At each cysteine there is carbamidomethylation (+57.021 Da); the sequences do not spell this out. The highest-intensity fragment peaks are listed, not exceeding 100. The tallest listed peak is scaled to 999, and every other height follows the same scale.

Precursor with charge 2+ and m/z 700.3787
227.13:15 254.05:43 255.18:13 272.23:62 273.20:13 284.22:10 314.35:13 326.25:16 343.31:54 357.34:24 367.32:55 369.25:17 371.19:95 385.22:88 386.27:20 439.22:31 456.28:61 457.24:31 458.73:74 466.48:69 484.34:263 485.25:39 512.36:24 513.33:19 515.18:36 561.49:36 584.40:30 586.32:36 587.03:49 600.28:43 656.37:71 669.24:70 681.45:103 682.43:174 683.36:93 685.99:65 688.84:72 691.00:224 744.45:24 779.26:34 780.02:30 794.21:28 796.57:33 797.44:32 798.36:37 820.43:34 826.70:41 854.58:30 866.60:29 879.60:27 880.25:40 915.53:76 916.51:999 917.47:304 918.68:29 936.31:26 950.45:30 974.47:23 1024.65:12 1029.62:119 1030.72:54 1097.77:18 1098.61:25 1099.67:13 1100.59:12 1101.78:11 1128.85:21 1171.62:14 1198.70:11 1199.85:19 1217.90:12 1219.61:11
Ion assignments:
ion	m/z
b3	272.23
a4	343.31
b4	371.19
a5	456.28
b5-H2O	466.48
b5	484.34
b5 iso1	485.25
y4	512.36
y7	916.51
y7 iso1	917.47
y8	1029.62
y8 iso1	1030.72
Putative IDs:
* VTAVIPCFPYAR(+6.02) 99%
Modifications: a heavy SILAC label on R12; Theoretical neutral mass: 1398.7425 Da; Cleavages seen: 4 of 11; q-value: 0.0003; Residues whose order the peaks leave open: V1-A3, P6-F8, P9-R12

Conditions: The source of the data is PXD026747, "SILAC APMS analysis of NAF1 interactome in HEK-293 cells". The sample derives from Homo sapiens. The sample: strain: Flp-In T-REx 293; material: cells; time: 3 h induction. Protease for the digest: trypsin. The instrument in this experiment was LTQ Orbitrap Elite. Fragment masses are of low resolution, good to about 0.5 m/z.